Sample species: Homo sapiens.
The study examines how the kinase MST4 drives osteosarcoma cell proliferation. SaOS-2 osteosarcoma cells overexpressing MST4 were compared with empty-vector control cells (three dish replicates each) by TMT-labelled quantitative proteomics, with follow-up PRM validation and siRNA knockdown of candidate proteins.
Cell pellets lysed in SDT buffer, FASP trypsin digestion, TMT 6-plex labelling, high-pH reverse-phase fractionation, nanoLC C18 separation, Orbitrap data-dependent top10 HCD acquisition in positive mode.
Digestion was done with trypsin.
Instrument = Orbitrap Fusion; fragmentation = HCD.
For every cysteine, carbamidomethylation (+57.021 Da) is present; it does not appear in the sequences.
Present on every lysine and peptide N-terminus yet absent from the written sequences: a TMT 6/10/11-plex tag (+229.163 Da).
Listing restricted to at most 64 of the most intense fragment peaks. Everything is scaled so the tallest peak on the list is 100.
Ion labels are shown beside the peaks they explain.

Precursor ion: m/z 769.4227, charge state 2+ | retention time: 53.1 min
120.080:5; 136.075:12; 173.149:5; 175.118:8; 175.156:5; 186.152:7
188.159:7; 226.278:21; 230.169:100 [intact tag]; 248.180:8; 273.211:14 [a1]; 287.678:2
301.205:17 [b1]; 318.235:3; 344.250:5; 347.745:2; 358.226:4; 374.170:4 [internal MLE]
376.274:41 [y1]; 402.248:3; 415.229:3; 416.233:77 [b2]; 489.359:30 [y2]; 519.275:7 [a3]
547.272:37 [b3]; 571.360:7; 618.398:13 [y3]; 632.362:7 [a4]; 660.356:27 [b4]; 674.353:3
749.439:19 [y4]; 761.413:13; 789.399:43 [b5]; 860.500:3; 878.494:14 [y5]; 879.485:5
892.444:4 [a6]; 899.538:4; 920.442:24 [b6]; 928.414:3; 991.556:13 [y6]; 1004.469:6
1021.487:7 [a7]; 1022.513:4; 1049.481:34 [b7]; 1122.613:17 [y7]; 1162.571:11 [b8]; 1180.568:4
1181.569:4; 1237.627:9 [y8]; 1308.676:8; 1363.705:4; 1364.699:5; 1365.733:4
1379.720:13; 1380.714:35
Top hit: ADMLEMELK (prob. 0.99)
PTMs: only the fixed ones | Share of listed intensity explained: 72% | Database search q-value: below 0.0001 | Taxon: Homo sapiens